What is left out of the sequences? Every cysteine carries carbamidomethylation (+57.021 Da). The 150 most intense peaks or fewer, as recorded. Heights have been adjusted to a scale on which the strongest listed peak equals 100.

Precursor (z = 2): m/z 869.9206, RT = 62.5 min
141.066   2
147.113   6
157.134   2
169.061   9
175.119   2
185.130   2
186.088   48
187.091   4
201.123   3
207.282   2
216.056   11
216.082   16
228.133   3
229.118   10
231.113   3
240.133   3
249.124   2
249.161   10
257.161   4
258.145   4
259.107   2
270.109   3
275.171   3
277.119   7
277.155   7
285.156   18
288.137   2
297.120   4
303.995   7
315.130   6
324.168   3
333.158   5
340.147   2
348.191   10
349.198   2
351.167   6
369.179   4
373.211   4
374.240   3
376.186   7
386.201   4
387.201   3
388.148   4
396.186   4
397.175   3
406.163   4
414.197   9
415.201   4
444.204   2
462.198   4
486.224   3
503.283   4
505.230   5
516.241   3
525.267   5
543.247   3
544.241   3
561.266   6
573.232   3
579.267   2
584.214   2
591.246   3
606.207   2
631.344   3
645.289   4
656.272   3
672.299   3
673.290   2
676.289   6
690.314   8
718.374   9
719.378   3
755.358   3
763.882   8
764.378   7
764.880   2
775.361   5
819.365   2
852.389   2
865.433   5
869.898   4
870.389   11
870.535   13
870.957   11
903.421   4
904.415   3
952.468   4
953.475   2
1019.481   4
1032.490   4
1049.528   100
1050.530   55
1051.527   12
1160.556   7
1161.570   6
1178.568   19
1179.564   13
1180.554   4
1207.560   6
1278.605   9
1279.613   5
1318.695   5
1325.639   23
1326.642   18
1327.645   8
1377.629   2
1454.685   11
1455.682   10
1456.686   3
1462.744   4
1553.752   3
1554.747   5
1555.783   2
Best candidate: GQVEFEPSFSQEVQK [99%]
Formula: C77H115N19O27
Calculated mass: 1737.8210 Da
Precursor mass error: +3.3 ppm
Bond coverage: 13 of 14
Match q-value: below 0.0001
From protein: Glutathione hydrolase 5 proenzyme (GGT5, A0AAA9TEN6)
Residues: 532-546
Protein's organism: Bos taurus
Precursor neutral mass: 1737.827 Da
Interpreted peaks:
mz,ion
147.11,y1
169.06,b2-NH3
186.09,b2
187.09,b2 isotope
201.12,int(VE-CO)
228.13,int(QV)
229.12,int(VE)
249.12,int(EF-CO)
257.16,a3
258.15,y2-NH3
259.11,int(EF-H2O)
275.17,y2
277.12,int(EF)
285.16,b3
374.24,y3
376.19,int(VEF)
386.20,a4
388.15,int(EFE-H2O)
396.19,b4-H2O
397.18,b4-NH3
406.16,int(EFE)
414.20,b4
415.20,b4 isotope
503.28,y4
505.23,int(VEFE)
525.27,y9++
544.24,b5-NH3
561.27,b5
631.34,y5
672.30,b6-H2O
673.29,b6-NH3
676.29,int(PSFSQE)
690.31,b6
718.37,y6
719.38,y6 isotope
865.43,y7
952.47,y8
953.48,y8 isotope
1032.49,y9-NH3
1049.53,y9
1050.53,y9 isotope
1051.53,y9 2nd isotope
1160.56,y10-H2O
1161.57,y10-H2O isotope
1178.57,y10
1179.56,y10 isotope
1325.64,y11
1326.64,y11 isotope
1327.65,y11 2nd isotope
1454.69,y12
1455.68,y12 isotope
1456.69,y12 2nd isotope
1553.75,y13
1554.75,y13 isotope

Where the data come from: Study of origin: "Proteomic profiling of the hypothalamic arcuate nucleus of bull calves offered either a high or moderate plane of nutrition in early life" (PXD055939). The sample derives from Bos taurus. Proteolytic enzyme: trypsin. Fragment spectra were generated by HCD and measured on Q Exactive HF.